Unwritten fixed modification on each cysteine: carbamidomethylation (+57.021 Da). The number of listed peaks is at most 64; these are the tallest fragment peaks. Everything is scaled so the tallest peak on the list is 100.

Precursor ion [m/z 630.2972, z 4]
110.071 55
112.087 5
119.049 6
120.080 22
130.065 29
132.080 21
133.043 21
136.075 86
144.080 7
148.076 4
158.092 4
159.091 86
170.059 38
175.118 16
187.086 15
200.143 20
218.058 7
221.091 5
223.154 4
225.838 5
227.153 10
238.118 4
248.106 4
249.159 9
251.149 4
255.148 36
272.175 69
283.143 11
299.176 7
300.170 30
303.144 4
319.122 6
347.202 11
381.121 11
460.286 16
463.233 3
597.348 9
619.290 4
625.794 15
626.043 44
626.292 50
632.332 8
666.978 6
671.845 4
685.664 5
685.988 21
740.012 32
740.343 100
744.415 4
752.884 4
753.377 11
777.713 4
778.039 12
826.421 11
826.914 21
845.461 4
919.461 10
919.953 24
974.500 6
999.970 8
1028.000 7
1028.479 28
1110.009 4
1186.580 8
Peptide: WLYGCWFYRPN(+0.98)ETFHLATR
Confidence: fairly confident, 95%
PTMs: deamidation on N11
Theoretical neutral mass: 2517.1688 Da
Precursor error: -3.6 ppm
Share of listed intensity explained: 73%
Cleavages seen: 16 of 18
Protein: Protein polybromo-1 (PBRM1, Q86U86)
Residues: 992-1010
Precursor neutral mass: 2517.160 Da
Order not fixed by the main ion series: P10-N11, A17-T18
Peak assignments: immonium H 110.071, immonium R-NH3 112.087, immonium F 120.080, immonium C(cam) 133.043, immonium Y 136.075, y1-NH3 158.092, immonium W 159.091, y1 175.118, int. GC 218.058, int. YG 221.091, int. HL-CO 223.154, int. HL 251.149, a2 272.175, y5++ 299.176, b2 300.170, y3 347.202, int. YGC 381.121, y4 460.286, b3 463.233, y5 597.348, prec-H2O++++ 625.794, prec-NH3++++ 626.043, prec-NH3++++ isotope 626.292, y15+++ 666.978, y11++ 671.845, y16+++ 685.988, y17+++ 740.343, y6 744.415, y12++ 753.377, y18+++ 778.039, y13++ 826.914, y7 845.461, y14++ 919.953, y8 974.500, y15++ 999.970, y16++ 1028.479, y17++ 1110.009, y10 1186.580

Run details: The sample is from Homo sapiens. Experimental condition: strain: Expi293F; material: purified recombinant PBAF complex bound to acetylated nucleosome; treatment: DSS cross-linking with ADP-BeF3. The peptides result from digestion with trypsin. Instrument: Q Exactive; fragmentation: HCD.